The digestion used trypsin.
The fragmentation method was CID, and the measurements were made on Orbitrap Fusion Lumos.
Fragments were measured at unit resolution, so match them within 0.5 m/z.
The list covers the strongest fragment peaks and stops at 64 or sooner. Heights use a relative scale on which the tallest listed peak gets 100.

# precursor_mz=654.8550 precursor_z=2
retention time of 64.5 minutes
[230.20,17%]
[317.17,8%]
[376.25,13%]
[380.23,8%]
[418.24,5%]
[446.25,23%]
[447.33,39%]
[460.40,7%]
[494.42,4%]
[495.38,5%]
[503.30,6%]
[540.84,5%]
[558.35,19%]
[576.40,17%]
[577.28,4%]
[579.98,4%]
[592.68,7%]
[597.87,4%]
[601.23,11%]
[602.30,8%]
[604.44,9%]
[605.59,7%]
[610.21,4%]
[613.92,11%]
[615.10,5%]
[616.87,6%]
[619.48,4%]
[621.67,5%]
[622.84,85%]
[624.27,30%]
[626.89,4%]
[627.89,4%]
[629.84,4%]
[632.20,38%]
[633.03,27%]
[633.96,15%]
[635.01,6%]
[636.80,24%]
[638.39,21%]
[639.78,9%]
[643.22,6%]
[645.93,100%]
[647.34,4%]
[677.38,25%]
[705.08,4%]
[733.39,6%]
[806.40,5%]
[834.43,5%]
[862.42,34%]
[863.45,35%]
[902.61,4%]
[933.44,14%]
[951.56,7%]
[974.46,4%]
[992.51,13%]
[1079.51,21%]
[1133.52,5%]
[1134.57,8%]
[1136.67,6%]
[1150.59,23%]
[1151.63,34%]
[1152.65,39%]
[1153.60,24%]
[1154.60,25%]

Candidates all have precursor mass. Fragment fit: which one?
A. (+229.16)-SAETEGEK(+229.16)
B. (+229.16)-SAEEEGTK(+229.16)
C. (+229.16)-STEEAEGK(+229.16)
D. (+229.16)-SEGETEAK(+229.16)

(D)

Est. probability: 0.99
Annotated peaks:
ion	m/z
precursor-H2O 2+	645.93
y2	447.33
b4	632.20
y6	863.45
b6	862.42
y4	677.38
b2	446.25
y3-H2O	558.35
y3	576.40
b7	933.44
y7	992.51
y1	376.25
b1	317.17
b3	503.30
b5	733.39
a2	418.24
y5	806.40
a6	834.43
y7-H2O	974.46
y3 13C	577.28